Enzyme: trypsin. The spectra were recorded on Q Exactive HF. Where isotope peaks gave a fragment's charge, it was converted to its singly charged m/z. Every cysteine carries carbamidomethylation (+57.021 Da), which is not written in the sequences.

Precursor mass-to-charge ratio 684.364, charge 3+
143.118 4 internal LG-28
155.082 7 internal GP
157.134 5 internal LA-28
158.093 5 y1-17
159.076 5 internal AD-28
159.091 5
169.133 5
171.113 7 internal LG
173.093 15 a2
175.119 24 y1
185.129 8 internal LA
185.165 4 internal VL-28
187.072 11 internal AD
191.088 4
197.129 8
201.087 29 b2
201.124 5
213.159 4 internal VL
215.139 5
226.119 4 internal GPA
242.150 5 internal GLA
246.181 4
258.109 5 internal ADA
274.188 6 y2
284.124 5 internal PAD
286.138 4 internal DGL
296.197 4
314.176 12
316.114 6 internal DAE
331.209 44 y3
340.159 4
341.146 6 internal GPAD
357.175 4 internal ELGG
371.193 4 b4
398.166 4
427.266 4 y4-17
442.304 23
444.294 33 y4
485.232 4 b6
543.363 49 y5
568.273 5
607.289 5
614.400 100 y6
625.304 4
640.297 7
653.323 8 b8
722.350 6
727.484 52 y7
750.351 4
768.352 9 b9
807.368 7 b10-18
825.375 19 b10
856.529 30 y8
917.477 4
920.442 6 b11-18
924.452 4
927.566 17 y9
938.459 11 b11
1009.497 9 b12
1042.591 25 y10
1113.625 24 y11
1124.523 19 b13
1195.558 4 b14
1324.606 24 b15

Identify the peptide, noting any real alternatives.
1) AELGGGPADGLADAEIAVLGVR (99%)

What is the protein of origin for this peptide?
UDP-glucose 6-dehydrogenase (ywqF1, A0ABY3Z2H8), residues 298 to 319.

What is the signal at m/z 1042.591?
That peak, m/z 1042.591, is y10: the last 10 residues (DAEIAVLGVR), charge 1+.

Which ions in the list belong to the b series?
b2, b4, b6, b8, b9, b10, b11, b12, b13, b14 and b15.

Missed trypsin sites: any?
None were missed.